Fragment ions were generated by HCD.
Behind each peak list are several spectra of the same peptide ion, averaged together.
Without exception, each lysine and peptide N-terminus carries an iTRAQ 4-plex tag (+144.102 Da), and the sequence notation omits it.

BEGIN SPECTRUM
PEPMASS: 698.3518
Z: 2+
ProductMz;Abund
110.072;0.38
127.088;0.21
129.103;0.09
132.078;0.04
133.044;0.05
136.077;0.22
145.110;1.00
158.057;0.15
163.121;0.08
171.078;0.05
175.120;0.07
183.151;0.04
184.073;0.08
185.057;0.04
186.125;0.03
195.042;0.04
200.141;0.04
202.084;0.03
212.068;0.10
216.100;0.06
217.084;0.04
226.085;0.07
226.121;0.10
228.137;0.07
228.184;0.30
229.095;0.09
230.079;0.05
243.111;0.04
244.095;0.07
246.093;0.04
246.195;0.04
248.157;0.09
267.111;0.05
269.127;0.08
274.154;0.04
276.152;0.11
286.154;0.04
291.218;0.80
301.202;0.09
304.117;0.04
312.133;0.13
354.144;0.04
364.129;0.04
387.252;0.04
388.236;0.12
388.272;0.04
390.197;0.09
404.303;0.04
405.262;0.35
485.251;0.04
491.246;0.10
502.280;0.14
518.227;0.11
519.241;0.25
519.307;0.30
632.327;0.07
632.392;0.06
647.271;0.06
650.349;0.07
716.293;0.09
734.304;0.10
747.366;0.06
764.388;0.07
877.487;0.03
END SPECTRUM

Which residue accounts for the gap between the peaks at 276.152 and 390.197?
Peak-to-peak difference 114.045; matches asparagine (N), residue mass 114.043.

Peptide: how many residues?
Its length is 9 residues.

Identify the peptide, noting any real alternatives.
MNELNMNNK [99%]

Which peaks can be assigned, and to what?
tag ion at 145.110, y1 at 291.218, y2 at 405.262, y3 at 519.307, b3 at 519.241, y3-NH3 at 502.280, y2-NH3 at 388.236, b1 at 276.152, a3 at 491.246, a1 at 248.157, b2 at 390.197, y4 at 650.349, b4 at 632.327, y5 at 764.388, y5-NH3 at 747.366, y2-H2O at 387.252

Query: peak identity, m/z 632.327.
That's b4 at m/z 632.327, in other words the first 4 residues (MNEL), charge 1+.

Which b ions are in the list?
b1, b2, b3 and b4.

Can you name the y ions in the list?
y1, y2, y3, y4 and y5.